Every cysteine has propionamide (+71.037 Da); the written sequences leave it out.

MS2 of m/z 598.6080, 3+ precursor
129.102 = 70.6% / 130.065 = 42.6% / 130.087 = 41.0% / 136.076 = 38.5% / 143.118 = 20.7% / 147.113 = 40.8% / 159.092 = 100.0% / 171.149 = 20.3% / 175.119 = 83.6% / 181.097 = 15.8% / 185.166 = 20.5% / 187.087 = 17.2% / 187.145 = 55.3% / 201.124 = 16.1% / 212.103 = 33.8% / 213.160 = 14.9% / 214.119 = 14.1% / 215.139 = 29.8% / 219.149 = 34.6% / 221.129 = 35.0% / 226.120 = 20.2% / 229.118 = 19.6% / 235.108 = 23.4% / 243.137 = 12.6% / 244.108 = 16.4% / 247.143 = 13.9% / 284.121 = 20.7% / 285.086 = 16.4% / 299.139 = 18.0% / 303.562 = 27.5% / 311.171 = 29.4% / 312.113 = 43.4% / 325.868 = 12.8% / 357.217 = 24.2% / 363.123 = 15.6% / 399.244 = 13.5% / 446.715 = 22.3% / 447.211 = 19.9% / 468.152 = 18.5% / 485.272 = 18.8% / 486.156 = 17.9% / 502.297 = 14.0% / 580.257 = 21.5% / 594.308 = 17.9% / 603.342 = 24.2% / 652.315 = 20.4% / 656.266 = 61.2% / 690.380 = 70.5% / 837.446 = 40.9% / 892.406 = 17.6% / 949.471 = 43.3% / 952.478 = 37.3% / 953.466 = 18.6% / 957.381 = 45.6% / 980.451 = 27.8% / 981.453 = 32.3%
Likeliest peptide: HCCLGWDFSTQQVK (99%)
Modified residues: only the fixed ones; Molecular formula: C78H116N22O23S2; Error: -0.2 ppm; Explained intensity: 42%; Bond coverage: 9 of 13; Protein: Xylulose kinase (XYLB, Q3SYZ6); Position in protein: 8-21; Species: Bos taurus; Order not shown by the fragments: H1-C2, L4-G5, Q11-V13
Matched peaks: y1-18 (129.102), y1-17 (130.087), y1 (147.113), imm(W) (159.092), y4-17^2 (243.137), a2 (284.121), b2 (312.113), y3-17 (357.217), b3-18 (468.152), y4-17 (485.272), b3 (486.156), y4 (502.297), y5 (603.342), b5 (656.266), y6 (690.380), y7 (837.446), y8 (952.478), b7 (957.381)

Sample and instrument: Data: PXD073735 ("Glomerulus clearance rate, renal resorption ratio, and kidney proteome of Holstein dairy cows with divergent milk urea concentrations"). Material from Bos taurus was analysed. Experimental condition: strain: German Holstein; material: kidney cortex and medulla; medium: total mixed ration, 15% crude protein. The digest was prepared with trypsin. MS instrument: Q Exactive HF.